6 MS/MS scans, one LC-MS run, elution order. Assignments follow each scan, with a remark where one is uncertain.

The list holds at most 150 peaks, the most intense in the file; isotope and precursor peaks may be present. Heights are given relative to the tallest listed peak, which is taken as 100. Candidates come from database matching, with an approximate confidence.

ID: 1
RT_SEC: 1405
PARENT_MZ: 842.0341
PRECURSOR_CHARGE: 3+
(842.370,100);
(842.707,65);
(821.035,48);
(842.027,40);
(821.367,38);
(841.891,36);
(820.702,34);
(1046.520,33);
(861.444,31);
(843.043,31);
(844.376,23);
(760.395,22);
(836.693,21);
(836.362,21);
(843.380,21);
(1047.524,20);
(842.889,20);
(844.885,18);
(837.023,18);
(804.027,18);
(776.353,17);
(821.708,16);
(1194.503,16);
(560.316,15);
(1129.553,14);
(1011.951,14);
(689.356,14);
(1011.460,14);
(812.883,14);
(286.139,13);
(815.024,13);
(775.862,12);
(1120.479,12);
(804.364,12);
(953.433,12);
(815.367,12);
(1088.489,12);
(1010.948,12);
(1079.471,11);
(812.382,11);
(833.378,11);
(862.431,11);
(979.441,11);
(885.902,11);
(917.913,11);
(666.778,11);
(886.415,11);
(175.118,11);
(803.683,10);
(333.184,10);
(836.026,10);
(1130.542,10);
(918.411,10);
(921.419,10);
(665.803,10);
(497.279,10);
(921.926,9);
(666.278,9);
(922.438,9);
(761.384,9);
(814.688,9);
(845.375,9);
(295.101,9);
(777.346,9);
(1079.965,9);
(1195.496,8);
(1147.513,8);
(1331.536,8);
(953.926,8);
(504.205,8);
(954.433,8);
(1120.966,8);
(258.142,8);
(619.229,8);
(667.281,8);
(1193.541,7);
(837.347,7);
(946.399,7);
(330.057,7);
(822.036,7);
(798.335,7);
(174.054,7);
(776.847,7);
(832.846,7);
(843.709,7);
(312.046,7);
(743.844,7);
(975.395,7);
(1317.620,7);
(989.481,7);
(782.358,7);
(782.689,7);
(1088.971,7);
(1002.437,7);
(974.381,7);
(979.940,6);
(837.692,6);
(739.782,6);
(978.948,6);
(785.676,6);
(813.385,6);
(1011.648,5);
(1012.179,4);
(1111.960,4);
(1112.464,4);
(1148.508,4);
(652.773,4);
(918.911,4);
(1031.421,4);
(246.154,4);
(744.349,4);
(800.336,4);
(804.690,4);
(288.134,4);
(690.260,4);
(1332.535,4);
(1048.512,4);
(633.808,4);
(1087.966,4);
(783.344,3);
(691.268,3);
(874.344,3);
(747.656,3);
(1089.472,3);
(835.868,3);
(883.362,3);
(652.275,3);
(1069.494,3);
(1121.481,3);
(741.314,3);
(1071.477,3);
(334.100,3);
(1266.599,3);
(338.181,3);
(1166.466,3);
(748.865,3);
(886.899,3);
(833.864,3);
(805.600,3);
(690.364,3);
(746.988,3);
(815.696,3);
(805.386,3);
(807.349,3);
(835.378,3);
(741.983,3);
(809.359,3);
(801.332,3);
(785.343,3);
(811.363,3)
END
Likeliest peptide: DGLW[Dioxidation]DAFHGYHM[Oxidation]GQTAENIASR
Chance of being right: 0.90
Theoretical neutral mass: 2523.0873 Da
Cleavages seen: 17 of 21
Peak identities: prec-CH4SO+++ isotope at 821.035, prec+++ at 842.027, prec-CH4SO+++ 2nd isotope at 821.367, prec-CH4SO+++ at 820.702, y10 at 1046.520, y8 at 861.444, y15++ at 844.376, y7 at 760.395, prec-NH3+++ isotope at 836.693, prec-NH3+++ at 836.362, y10 isotope at 1047.524, y15++ isotope at 844.885, prec-NH3+++ 2nd isotope at 837.023, prec-CH4SO+++ 3rd isotope at 821.708, b10 at 1194.503, y5 at 560.316, y11-CH4SO at 1129.553, y6 at 689.356, y15-CH4SO++ isotope at 812.883, b3 at 286.139, y14++ at 775.862, y17++ at 953.433, y18++ at 1010.948, y15-CH4SO++ at 812.382, y16++ at 917.913, b11++ isotope at 666.778, y1 at 175.118, y3 at 333.184, prec-H2O+++ at 836.026, y16++ isotope at 918.411, y12++ at 665.803, b11++ at 666.278, b10 isotope at 1195.496, b11 at 1331.536, y17++ isotope at 953.926, b4 at 504.205, y17++ 2nd isotope at 954.433, a3 at 258.142, b5 at 619.229, b11++ 2nd isotope at 667.281, y11 at 1193.541, b7 at 837.347, a8 at 946.399, y9 at 989.481, y18-NH3++ at 1002.437, b8 at 974.381, b12++ at 739.782, y18-CH4SO++ at 978.948, y15-CH4SO++ 2nd isotope at 813.385, y16++ 2nd isotope at 918.911, b9 at 1031.421, b6 at 690.260, b11 isotope at 1332.535, y12-CH4SO++ at 633.808, b19-NH3++ at 1087.966, b15-NH3++ at 874.344, y15-NH3++ at 835.868, internal W[Dioxidation]D at 334.100, b21-H2O++ at 1166.466, y6 isotope at 690.364, y19+++ at 746.988, y15-H2O++ at 835.378

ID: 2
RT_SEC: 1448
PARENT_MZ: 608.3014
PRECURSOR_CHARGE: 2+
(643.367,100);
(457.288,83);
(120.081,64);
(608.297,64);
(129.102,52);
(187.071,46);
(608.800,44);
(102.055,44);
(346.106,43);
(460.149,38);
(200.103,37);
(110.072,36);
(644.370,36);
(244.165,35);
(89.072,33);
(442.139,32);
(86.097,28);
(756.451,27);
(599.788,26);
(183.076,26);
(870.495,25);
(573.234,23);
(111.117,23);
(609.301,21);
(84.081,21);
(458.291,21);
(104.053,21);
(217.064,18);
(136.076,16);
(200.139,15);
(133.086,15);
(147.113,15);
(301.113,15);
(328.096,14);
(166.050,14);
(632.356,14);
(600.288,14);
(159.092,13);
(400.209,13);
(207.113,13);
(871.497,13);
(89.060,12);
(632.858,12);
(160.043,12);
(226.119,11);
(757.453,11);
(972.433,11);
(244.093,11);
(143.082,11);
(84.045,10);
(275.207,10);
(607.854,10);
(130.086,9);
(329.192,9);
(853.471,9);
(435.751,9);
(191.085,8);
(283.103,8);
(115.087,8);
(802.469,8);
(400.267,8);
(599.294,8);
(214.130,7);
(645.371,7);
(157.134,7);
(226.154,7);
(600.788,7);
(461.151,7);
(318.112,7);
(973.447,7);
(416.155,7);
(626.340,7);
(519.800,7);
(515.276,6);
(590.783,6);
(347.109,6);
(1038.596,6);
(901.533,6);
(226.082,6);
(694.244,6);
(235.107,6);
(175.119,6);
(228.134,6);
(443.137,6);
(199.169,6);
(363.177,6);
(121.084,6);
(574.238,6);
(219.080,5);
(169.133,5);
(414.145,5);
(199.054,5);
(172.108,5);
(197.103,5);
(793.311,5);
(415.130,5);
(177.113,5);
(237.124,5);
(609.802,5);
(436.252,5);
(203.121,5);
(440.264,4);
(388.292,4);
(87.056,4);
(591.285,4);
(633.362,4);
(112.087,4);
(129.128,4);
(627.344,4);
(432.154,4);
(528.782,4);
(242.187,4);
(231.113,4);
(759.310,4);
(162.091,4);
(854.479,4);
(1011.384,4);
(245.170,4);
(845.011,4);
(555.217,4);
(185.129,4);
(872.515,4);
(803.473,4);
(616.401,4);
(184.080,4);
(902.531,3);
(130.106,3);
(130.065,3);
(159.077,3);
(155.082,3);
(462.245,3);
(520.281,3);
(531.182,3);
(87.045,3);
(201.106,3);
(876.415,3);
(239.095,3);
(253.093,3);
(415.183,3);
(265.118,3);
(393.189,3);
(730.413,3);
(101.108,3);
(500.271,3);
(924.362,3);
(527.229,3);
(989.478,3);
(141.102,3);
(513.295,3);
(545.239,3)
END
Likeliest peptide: [Formyl]-MGENLWGRPK
Chance of being right: 0.80
Peak identities: y5 at 643.367, y4 at 457.288, prec++ at 608.297, y1-H2O at 129.102, internal GE at 187.071, prec++ isotope at 608.800, imm. E at 102.055, b3 at 346.106, b4 at 460.149, y5 isotope at 644.370, y2 at 244.165, b4-H2O at 442.139, imm. L/I at 86.097, y6 at 756.451, prec-NH3++ at 599.788, y7 at 870.495, b5 at 573.234, prec++ 2nd isotope at 609.301, imm. K-NH3 at 84.081, y4 isotope at 458.291, imm. M at 104.053, b2 at 217.064, internal NL-CO at 200.139, y1 at 147.113, internal GEN at 301.113, b3-H2O at 328.096, prec-NH3++ isotope at 600.288, imm. W at 159.092, internal WGR at 400.209, y7 isotope at 871.497, b1 at 160.043, y6 isotope at 757.453, b8 at 972.433, internal EN at 244.093, imm. E-H2O at 84.045, y1-NH3 at 130.086, y7-NH3 at 853.471, y7++ at 435.751, internal GEN-H2O at 283.103, y3 at 400.267, prec-H2O++ at 599.294, internal GR at 214.130, y5 2nd isotope at 645.371, y2-H2O at 226.154, prec-NH3++ 2nd isotope at 600.788, b4 isotope at 461.151, a3 at 318.112, y5-NH3 at 626.340, b3 isotope at 347.109, internal EN-H2O at 226.082, internal NL at 228.134, b5 isotope at 574.238, b2-H2O at 199.054, prec++ 3rd isotope at 609.802, y7++ isotope at 436.252, y4-NH3 at 440.264, imm. N at 87.056, imm. R-NH3 at 112.087, y5-NH3 isotope at 627.344, a4 at 432.154, y9++ at 528.782, b6 at 759.310, y7-NH3 isotope at 854.479, y2 isotope at 245.170, b5-H2O at 555.217, internal GE-CO at 159.077, imm. K at 101.108, y8++ at 500.271, internal LWGR at 513.295, a5 at 545.239

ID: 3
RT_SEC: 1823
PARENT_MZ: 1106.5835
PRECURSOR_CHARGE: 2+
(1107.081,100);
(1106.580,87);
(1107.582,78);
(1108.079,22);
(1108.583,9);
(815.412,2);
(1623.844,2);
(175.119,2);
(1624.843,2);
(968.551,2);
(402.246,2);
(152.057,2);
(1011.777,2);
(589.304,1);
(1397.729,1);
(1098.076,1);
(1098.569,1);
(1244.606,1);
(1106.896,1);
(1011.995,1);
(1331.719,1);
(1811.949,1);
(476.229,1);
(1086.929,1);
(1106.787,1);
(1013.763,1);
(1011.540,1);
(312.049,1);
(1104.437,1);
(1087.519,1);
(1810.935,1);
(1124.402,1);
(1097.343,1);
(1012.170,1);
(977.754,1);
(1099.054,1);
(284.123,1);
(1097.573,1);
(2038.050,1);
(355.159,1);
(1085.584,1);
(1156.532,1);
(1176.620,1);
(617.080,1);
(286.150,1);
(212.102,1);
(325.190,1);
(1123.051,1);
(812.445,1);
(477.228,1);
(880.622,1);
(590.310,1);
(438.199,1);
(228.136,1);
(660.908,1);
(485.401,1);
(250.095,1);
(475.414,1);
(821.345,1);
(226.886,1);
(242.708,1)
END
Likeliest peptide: [Formyl]-SFGRIPEAVQMPNLIEVQR
Chance of being right: 0.40
Peak identities: prec++ isotope at 1107.081, prec++ at 1106.580, prec++ 2nd isotope at 1107.582, prec++ 3rd isotope at 1108.079, b7 at 815.412, y14 at 1623.844, y1 at 175.119, y14 isotope at 1624.843, y8 at 968.551, y3 at 402.246, b5 at 589.304, y12 at 1397.729, prec-NH3++ at 1098.076, prec-NH3++ isotope at 1098.569, b11 at 1244.606, b16 isotope at 1811.949, b4 at 476.229, b16 at 1810.935, prec-H2O++ at 1097.573, b18 at 2038.050, y2-NH3 at 286.150, internal PN at 212.102, y14++ at 812.445, b4 isotope at 477.228, b5 isotope at 590.310

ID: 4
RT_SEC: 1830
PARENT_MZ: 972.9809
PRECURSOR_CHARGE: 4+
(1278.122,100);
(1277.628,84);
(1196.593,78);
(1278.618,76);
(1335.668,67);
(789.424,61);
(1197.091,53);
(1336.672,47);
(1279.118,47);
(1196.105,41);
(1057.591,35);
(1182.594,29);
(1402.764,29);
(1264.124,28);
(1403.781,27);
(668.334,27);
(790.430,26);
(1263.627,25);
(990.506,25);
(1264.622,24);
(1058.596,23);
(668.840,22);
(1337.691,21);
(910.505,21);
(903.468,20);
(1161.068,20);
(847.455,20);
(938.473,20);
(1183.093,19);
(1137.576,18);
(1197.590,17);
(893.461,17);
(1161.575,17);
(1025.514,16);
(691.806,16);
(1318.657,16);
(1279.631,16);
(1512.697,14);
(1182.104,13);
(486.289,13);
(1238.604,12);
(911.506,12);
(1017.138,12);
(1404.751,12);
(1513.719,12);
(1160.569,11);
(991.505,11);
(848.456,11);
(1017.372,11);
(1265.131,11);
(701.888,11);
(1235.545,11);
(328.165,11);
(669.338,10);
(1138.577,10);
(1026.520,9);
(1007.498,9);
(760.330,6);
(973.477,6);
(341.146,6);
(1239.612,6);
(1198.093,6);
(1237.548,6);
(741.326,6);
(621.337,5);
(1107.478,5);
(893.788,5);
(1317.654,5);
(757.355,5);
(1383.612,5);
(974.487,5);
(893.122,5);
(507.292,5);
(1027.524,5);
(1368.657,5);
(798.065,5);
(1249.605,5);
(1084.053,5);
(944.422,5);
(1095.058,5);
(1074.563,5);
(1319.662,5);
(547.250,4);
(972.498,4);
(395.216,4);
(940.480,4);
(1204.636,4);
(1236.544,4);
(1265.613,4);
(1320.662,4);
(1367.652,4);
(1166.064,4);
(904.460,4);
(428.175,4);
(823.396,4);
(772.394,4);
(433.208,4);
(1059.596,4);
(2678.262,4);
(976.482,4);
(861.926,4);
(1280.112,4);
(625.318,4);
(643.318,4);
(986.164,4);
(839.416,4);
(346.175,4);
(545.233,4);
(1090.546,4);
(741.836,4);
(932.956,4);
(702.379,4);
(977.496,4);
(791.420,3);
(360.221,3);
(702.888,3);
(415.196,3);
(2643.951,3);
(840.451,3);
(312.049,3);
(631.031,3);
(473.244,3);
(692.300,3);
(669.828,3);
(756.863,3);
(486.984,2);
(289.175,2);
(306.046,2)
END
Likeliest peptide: [Formyl]-LMDDRTPSYQFVPIRVTGTNAYPTFSNPANFNVK
Chance of being right: 0.65
Other possibilities: LMDDRT[Formyl]PSYQFVPIRVTGTNAYPTFSNPANFNVK (0.05)
Positional isomers that this scan does not fully resolve.
Peak identities for the first candidate: b22++ isotope at 1278.122, b22++ at 1277.628, b22++ 2nd isotope at 1278.618, y12 at 1335.668, y7 at 789.424, y12 isotope at 1336.672, b22++ 3rd isotope at 1279.118, b21++ at 1196.105, y12++ at 668.334, y7 isotope at 790.430, y9 at 990.506, y12++ isotope at 668.840, y8 at 903.468, b20++ isotope at 1161.068, y10 at 1137.576, b20++ 2nd isotope at 1161.575, b11++ at 691.806, y12-NH3 at 1318.657, y11 at 1238.604, b20++ at 1160.569, y9 isotope at 991.505, b10 at 1235.545, internal PTF-H2O at 328.165, y12++ 2nd isotope at 669.338, y10 isotope at 1138.577, b6 at 760.330, y11 isotope at 1239.612, b10 2nd isotope at 1237.548, b12++ at 741.326, y5 at 621.337, b9 at 1107.478, y12-H2O at 1317.654, y4 at 507.292, b8 at 944.422, b19-NH3++ at 1095.058, y12-NH3 isotope at 1319.662, internal PTFSN at 547.250, y7++ at 395.216, y22++ at 1204.636, b10 isotope at 1236.544, y12-NH3 2nd isotope at 1320.662, b24-H2O++ at 1367.652, y7-NH3 at 772.394, internal AYPT at 433.208, internal PANFNV at 643.318, internal PTF at 346.175, b9-H2O++ at 545.233, y20-H2O++ at 1090.546, y3 at 360.221

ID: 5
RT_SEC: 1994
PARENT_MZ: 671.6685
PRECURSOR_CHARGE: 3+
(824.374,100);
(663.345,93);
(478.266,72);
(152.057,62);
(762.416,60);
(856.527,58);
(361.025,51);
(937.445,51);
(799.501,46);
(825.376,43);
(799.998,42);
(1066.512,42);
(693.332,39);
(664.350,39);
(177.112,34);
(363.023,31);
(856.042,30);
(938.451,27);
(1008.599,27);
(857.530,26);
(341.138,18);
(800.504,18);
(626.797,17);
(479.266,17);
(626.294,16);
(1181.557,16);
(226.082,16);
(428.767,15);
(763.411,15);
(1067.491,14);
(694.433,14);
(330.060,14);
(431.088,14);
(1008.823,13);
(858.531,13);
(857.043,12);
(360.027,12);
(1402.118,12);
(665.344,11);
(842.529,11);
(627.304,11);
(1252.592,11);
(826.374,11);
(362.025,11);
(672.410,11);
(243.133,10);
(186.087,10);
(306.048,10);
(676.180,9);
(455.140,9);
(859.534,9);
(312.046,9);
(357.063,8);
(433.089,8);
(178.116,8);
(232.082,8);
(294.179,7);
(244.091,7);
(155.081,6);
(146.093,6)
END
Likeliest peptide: [Formyl]-FVRDFMLENAVGQPSFK
Chance of being right: 0.60
Peak identities: b6 at 824.374, y6 at 663.345, y4 at 478.266, y7 at 762.416, b7 at 937.445, b6 isotope at 825.376, b8 at 1066.512, b5 at 693.332, y6 isotope at 664.350, b7 isotope at 938.451, b10++ isotope at 626.797, y4 isotope at 479.266, b10++ at 626.294, internal EN-H2O at 226.082, b10++ 2nd isotope at 627.304, b6 2nd isotope at 826.374, internal LE at 243.133, internal NA at 186.087, y2 at 294.179, internal EN at 244.091

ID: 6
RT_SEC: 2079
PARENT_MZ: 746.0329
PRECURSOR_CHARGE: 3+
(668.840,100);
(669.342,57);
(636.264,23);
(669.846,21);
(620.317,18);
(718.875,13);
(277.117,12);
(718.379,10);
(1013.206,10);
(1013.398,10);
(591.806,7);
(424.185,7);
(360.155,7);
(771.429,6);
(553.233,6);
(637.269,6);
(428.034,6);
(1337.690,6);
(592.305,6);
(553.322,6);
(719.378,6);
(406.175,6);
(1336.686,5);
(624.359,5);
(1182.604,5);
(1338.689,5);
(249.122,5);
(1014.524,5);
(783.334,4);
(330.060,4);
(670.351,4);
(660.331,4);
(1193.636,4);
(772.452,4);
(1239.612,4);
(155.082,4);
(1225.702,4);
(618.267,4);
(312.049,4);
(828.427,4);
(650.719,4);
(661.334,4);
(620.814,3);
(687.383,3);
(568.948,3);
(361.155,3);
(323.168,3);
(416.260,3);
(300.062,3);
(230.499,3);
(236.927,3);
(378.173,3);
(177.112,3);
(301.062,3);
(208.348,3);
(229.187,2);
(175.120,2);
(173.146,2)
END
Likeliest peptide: [Formyl]-FTFETFVPGPANEFAHAVAR
Chance of being right: 0.85
Theoretical neutral mass: 2235.0749 Da
Cleavages seen: 13 of 19
Peak identities: y13++ at 668.840, y13++ isotope at 669.342, b5-H2O at 636.264, y13++ 2nd isotope at 669.846, y12++ at 620.317, y14++ isotope at 718.875, b2 at 277.117, y14++ at 718.379, y11++ at 591.806, b3 at 424.185, y7 at 771.429, b4 at 553.233, b5-H2O isotope at 637.269, y13 isotope at 1337.690, y11++ isotope at 592.305, y5 at 553.322, y14++ 2nd isotope at 719.378, b3-H2O at 406.175, y13 at 1336.686, y6 at 624.359, y11 at 1182.604, y13 2nd isotope at 1338.689, a2 at 249.122, y9 at 1014.524, b6-H2O at 783.334, y13++ 3rd isotope at 670.351, y13-NH3++ at 660.331, y12 at 1239.612, internal PG at 155.082, y12++ isotope at 620.814, y4 at 416.260, y1 at 175.120

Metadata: Sample origin: Caulobacter vibrioides NA1000. Cells lysed by pressure disruption, TCA/acetone protein precipitation, Lys-C/trypsin digestion, SCX fractionation, Fe-IMAC phosphopeptide enrichment; nano-LC C18 reversed phase, Q Exactive data-dependent MS/MS, positive mode. Conditions of this sample: strain: NA1000; material: cells; genotype: wild type; time: exponential phase; medium: PYE; extract: SCX fraction, IMAC phosphopeptide enrichment. Digest: trypsin. Acquisition: HCD on Q Exactive.